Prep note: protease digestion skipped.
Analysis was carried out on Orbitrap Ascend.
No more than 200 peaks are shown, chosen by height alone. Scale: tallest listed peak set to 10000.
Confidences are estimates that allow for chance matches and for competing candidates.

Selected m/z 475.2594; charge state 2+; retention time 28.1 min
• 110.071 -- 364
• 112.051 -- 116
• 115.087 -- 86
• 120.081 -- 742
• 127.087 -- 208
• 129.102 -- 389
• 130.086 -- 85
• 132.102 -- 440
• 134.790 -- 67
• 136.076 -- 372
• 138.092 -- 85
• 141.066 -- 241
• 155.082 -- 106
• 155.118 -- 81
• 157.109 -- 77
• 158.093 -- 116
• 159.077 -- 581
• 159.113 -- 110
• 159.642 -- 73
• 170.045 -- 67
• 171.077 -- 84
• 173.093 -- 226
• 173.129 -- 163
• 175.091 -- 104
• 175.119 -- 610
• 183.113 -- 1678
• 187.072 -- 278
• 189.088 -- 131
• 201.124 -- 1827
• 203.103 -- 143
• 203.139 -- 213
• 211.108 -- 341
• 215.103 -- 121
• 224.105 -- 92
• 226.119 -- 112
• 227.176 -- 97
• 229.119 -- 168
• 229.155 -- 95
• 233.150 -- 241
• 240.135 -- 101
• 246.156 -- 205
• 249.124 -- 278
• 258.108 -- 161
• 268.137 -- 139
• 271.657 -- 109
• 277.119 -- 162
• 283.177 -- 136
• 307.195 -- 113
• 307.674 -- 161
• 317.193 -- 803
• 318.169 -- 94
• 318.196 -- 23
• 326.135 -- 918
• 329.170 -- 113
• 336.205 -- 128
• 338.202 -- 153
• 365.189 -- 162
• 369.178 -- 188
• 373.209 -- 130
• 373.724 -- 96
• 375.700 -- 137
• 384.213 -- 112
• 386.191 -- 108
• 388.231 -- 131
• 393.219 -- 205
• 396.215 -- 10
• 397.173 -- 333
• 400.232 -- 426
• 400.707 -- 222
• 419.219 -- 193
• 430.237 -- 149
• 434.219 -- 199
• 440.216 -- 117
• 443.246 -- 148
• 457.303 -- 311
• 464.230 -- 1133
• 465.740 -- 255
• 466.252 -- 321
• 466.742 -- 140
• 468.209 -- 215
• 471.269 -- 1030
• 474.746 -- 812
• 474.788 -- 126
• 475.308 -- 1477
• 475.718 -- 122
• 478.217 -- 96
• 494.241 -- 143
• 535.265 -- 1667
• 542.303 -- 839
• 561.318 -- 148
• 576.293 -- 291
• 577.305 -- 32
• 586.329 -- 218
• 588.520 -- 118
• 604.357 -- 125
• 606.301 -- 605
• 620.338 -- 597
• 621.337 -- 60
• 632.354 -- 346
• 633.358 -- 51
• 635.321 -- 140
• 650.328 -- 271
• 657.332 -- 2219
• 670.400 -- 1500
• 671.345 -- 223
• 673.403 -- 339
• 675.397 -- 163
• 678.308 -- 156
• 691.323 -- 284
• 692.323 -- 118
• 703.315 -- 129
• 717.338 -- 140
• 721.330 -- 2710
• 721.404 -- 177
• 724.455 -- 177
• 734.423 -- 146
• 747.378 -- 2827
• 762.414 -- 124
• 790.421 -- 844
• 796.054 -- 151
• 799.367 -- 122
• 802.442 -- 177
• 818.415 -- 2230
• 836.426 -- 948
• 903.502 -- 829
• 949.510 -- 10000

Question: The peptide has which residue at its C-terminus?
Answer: The residue is leucine or isoleucine (L/I).

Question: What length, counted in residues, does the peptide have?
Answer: 8 residues.

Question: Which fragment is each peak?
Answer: 120.081 immonium F, 132.102 y1, 203.139 y2, 249.124 a2, 277.119 b2, 307.674 b5-H2O^2, 318.169 y3, 365.189 b6-H2O^2, 400.707 b7-H2O^2, 466.252 p-H2O^2, 561.318 b4, 604.357 a5, 632.354 b5, 633.358 b5 M+1, 673.403 y6, 747.378 b6, 790.421 a7, 802.442 y7, 818.415 b7, 949.510 p

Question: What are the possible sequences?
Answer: FERKADAL [very strong, 98%]
Probable second peptide in the scan: EVDAAM(ox)AAR, charge 2, m/z 475.23; its peaks: 175.119 y1, 229.119 b2, 246.156 y2, 317.193 y3, 464.230 y4, 535.265 y5, 606.301 y6, 721.330 y7